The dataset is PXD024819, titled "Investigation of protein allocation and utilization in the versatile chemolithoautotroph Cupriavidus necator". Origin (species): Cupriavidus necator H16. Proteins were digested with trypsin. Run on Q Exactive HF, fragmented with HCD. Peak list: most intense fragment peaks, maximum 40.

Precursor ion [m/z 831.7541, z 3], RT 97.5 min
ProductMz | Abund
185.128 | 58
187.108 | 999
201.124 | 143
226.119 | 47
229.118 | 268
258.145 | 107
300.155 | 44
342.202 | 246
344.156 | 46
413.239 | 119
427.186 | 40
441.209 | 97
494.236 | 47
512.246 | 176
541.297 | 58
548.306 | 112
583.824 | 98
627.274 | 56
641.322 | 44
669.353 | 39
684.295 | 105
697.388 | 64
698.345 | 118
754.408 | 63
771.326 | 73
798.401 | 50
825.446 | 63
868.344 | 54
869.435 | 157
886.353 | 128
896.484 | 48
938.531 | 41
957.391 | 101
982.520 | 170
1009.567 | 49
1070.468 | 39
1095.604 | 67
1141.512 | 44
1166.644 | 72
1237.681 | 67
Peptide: DLLAQGAEAILAALADSGDPAGSQAPA, firm, 99%
Molecular formula: C106H173N29O40; Theoretical neutral mass: 2492.2395 Da; Explained intensity: 71%; Bonds covered: 14 of 26; Measured neutral mass: 2492.240 Da; Residues whose order the peaks leave open: D1-L2, G6-A7, L14-D19, P20-Q24, P26-A27
Fragment annotation:
| m/z | ion |
|---|---|
| 187.108 | y2 |
| 229.118 | b2 |
| 342.202 | b3 |
| 512.246 | y6-H2O |
| 982.520 | b10 |
| 869.435 | b9 |
| 201.124 | a2 |
| 413.239 | b4 |
| 698.345 | y8 |
| 258.145 | y3 |
| 441.209 | int PAGSQ |
| 1166.644 | b12 |
| 1095.604 | b11 |
| 1237.681 | b13 |
| 185.128 | int LA |
| 541.297 | b5 |
| 798.401 | b8 |
| 226.119 | int PAG |
| 344.156 | int AGSQ |
| 300.155 | int LAD |
| 669.353 | b7 |